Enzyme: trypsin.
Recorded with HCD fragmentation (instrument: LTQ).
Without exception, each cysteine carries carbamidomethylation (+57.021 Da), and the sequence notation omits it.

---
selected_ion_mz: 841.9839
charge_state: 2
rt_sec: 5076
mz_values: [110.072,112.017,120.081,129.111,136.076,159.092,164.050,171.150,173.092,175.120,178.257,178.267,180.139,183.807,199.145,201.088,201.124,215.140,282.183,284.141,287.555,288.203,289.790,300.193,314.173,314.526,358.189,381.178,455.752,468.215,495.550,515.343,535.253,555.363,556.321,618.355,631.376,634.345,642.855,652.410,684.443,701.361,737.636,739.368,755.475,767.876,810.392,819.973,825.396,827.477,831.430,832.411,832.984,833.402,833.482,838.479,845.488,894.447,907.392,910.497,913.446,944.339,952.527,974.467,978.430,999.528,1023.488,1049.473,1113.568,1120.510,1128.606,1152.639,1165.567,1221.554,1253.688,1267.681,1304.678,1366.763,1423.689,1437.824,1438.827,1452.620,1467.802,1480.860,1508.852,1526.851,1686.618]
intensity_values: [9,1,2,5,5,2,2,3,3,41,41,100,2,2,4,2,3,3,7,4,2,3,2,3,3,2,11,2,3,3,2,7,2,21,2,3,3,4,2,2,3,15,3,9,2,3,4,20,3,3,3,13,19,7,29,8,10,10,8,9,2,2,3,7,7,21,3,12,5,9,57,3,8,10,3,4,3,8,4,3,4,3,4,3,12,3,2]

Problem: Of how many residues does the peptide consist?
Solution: Residue count: 16.

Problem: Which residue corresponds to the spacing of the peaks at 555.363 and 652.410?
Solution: The peaks are 97.047 apart, matching proline (P) with residue mass 97.053.

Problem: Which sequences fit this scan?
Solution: VVTVRPGENISTLAAR
P(correct): 99%
Next best: none close

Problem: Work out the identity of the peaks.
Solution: 171.150 a2+; 175.120 y1+; 199.145 b2+; 282.183 b3-H2O+; 300.193 b3+; 555.363 b5+; 618.355 y6+; 634.345 y12-NH3++; 642.855 y12++; 652.410 b6+; 827.477 y8-H2O+; 832.984 parent-H2O++; 833.482 parent-NH3++; 838.479 b8+; 845.488 y8+; 952.527 b9+; 1128.606 y11+; 1152.639 b11+; 1253.688 b12+; 1267.681 y12-NH3+; 1366.763 b13+; 1437.824 b14+; 1438.827 b14+ isotope; 1467.802 y14-NH3+; 1480.860 a15+; 1508.852 b15+

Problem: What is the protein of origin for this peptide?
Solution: Metalloprotease protein (RHE_CH04027, Q2K315), residues 464 to 479.

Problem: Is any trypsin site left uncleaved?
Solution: It has none.